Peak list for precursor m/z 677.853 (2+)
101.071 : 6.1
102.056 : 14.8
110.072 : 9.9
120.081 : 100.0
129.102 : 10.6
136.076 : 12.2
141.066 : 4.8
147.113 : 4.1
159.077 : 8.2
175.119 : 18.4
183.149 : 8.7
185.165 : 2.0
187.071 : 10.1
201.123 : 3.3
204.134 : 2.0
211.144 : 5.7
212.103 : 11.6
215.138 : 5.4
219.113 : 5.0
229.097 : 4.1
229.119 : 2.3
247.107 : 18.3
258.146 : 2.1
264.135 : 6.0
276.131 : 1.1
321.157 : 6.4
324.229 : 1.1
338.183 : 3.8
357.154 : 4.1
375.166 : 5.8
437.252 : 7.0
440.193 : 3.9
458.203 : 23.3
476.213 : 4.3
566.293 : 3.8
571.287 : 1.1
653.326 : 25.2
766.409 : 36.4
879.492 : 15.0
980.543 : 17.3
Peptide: TLC(cam)TLEYGAKAK
Match confidence: 0.90
Theoretical neutral mass: 1353.6962 Da
Share of listed intensity explained: 36%
Bonds covered: 5 of 11
Assigned peaks: 102.06 Imm-E | 129.10 y1-H2O | 136.08 Imm-Y | 147.11 y1 | 201.12 y2-NH3 | 215.14 b2 | 357.15 b3-H2O | 375.17 b3 | 458.20 b4-H2O | 476.21 b4 | 571.29 b5-H2O | 766.41 y7 | 879.49 y8 | 980.54 y9

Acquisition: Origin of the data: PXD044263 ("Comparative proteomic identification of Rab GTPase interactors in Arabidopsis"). The sample was obtained from Arabidopsis thaliana. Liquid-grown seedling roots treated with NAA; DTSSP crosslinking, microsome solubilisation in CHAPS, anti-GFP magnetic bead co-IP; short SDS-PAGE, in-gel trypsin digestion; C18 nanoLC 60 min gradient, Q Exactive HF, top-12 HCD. Recorded for this sample: strain: Col-0; material: roots; treatment: naphthyl acetic acid; dose: 5 µM; time: 3 days after treatment (17 days growth); medium: 0.3x Murashige and Skoog, 1% sucrose, liquid; extract: anti-GFP co-immunoprecipitation of crosslinked microsomes. Digestion protease: trypsin.